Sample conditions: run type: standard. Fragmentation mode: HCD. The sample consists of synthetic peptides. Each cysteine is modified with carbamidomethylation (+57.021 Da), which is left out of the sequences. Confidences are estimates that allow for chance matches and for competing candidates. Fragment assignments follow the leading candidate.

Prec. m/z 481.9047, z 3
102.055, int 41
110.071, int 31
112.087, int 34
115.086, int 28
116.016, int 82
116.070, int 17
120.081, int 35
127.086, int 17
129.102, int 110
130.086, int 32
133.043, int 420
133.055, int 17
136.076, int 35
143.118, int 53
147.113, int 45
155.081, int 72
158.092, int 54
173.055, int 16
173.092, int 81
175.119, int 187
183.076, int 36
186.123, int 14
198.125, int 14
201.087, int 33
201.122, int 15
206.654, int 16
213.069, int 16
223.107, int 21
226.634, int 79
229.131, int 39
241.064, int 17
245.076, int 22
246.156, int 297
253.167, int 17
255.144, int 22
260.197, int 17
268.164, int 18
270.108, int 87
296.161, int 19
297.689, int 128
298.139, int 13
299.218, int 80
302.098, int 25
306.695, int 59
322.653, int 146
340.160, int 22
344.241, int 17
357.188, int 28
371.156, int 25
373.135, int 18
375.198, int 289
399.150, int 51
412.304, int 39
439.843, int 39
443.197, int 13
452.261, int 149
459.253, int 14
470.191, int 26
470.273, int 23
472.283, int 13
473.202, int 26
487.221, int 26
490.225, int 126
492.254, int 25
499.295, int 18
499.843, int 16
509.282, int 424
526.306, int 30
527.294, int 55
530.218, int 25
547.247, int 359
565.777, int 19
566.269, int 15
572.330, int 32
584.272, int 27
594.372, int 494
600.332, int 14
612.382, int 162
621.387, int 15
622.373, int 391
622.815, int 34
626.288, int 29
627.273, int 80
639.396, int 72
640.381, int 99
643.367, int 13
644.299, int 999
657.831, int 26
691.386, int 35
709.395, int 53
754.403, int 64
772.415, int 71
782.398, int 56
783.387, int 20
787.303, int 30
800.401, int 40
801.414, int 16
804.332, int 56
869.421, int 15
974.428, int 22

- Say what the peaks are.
  y1 +R at 175.119, y2 +A at 246.156, y3 +E at 375.198, y4 +D at 490.225, y5 +G at 547.247, y6 +P at 644.299, y6++ at 322.653, y7 +C at 804.332, y9 +GI at 974.428, y10++ +R at 565.777, y12++ +AL at 657.831, b2 +EA at 201.087, b4 +LR at 470.273, b5 +G at 527.294, b6 +I at 640.381, b7 +C at 800.401, y1-NH3 at 158.092, y2-NH3 at 229.131, y3-H2O at 357.188, y4-NH3 at 473.202, y5-NH3 at 530.218, y6-H2O at 626.288, y6-NH3 at 627.273, y7-NH3 at 787.303, b2-H2O at 183.076, b3-H2O at 296.161, b4-H2O at 452.261, b4-H2O++ at 226.634, b5-H2O at 509.282, b5-H2O++ at 255.144, b6-H2O at 622.373, b7-H2O at 782.398, b7-NH3 at 783.387, a1 at 102.055, a2 at 173.092, a5 at 499.295, a6 at 612.382, a7 at 772.415, internal PG-CO at 127.086, internal PG at 155.081, internal GD at 173.055, internal DE at 245.076, internal PGD at 270.108, internal GDE at 302.098, internal GDEA at 373.135, internal PGDE at 399.150, internal PGDEA at 470.191, immonium R-NH3 at 112.087, immonium C(cam) at 133.043

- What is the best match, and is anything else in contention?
  EALRGICPGDEAR, probability 99%

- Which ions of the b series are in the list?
  b2, b4, b5, b6 and b7.